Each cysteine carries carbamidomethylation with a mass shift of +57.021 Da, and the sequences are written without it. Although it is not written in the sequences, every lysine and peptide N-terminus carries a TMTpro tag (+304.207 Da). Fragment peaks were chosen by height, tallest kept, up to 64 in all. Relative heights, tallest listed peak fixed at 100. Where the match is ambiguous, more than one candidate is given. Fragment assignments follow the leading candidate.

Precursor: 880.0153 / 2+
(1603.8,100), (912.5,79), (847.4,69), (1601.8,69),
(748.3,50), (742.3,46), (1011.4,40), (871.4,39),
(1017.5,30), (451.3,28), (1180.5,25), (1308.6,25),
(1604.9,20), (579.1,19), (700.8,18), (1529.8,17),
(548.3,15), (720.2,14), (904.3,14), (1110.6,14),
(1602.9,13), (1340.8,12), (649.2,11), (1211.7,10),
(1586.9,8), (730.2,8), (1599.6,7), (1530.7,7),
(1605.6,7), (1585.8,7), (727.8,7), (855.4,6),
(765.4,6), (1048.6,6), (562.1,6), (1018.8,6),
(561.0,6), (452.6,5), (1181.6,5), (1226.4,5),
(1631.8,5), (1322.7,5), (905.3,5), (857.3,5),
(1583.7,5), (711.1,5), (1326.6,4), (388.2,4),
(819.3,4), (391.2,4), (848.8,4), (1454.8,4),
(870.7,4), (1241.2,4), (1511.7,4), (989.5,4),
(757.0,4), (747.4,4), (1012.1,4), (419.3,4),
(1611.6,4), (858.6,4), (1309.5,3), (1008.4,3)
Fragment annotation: {"y5": 912.5, "b5": 847.4, "b4": 748.3, "y3": 742.3, "y6": 1011.4, "b7": 1017.5, "y1": 451.3, "b8": 1180.5, "b9": 1308.6, "y2": 579.1, "b2": 548.3, "a4": 720.2, "b6": 904.3, "y7": 1110.6, "y9": 1340.8, "b3": 649.2, "y8": 1211.7, "b4-18": 730.2, "y4": 855.4, "b8 isotope": 1181.6, "y9-18": 1322.7, "b6 isotope": 905.3, "a5": 819.3, "a1": 391.2, "a7": 989.5, "b1": 419.3, "b9 isotope": 1309.5}
Ranking: {"NETVVGLYQK": "99%"}
PTMs: only the fixed ones; Chemical formula: C67[13C]14H133N15[15N]4O23; Theoretical neutral mass: 1758.0173 Da; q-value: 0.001; Specificity: one end was not made by the enzyme

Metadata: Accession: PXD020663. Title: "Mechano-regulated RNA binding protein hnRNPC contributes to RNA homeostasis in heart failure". Organism(s): Homo sapiens. Proteins were digested with trypsin. Instrument and fragmentation method: Orbitrap Fusion Lumos, CID. Fragments were measured at unit resolution, so match them within 0.5 m/z.